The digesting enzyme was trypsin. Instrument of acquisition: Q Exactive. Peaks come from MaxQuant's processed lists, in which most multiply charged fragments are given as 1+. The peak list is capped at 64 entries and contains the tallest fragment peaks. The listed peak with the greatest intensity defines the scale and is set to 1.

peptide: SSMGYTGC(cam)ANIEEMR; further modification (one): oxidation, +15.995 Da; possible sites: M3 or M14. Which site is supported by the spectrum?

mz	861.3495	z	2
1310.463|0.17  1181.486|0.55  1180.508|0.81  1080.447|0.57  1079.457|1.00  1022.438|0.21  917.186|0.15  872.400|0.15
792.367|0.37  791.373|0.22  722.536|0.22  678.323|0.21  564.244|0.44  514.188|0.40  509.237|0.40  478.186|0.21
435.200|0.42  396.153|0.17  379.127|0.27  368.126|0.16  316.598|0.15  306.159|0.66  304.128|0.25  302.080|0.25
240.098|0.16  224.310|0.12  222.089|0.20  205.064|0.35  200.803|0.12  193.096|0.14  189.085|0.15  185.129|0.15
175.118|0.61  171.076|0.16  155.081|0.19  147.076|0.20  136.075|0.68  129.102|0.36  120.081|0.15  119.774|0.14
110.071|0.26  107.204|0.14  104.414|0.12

The site that agrees with y2 at 306.159, y9 at 1079.457 and y10 at 1180.508 is M3 and not M14. The site is M3, and the peptide is written SSM(ox)GYTGC(cam)ANIEEMR.

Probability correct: 99%
Peak assignments: imm. Y (136.075), a2 (147.076), y1 (175.118), int. M(ox)G (205.064), y2 (306.159), int. M(ox)GY (368.126), b4 (379.127), y3 (435.200), y4 (564.244), y6 (791.373), y8 (1022.438), y9 (1079.457), y10 (1180.508)